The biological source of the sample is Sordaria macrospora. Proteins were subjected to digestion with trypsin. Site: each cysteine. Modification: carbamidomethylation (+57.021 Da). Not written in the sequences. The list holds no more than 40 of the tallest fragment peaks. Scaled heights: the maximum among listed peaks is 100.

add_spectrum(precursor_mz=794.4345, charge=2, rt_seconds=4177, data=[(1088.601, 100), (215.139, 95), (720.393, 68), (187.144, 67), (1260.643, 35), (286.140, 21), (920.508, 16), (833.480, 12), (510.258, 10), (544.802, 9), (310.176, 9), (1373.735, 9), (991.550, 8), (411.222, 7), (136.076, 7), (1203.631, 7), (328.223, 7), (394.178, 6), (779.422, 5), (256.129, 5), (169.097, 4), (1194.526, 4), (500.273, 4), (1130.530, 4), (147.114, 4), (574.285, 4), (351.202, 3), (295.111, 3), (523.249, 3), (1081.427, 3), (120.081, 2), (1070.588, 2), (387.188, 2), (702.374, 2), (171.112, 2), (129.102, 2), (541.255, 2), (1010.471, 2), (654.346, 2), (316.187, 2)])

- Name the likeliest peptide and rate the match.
  * TLIGDPASLPIAEYK, probability 0.99

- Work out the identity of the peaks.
  y1-H2O 129.10
immonium Y 136.08
y1 147.11
int PA 169.10
int IG 171.11
a2 187.14
b2 215.14
int PAS 256.13
int IGD 286.14
y2 310.18
b3 328.22
int PIAE 411.22
b5 500.27
y4 510.26
y10^2 544.80
int PIAEY 574.29
y6-H2O 702.37
y6 720.39
y7 833.48
y8 920.51
y9 991.55
y10-H2O 1070.59
y10 1088.60
y11 1203.63
y12 1260.64
y13 1373.74

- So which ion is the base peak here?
  Peak m/z 1088.601 -> y10: the last 10 residues (PASLPIAEYK), charge 1+.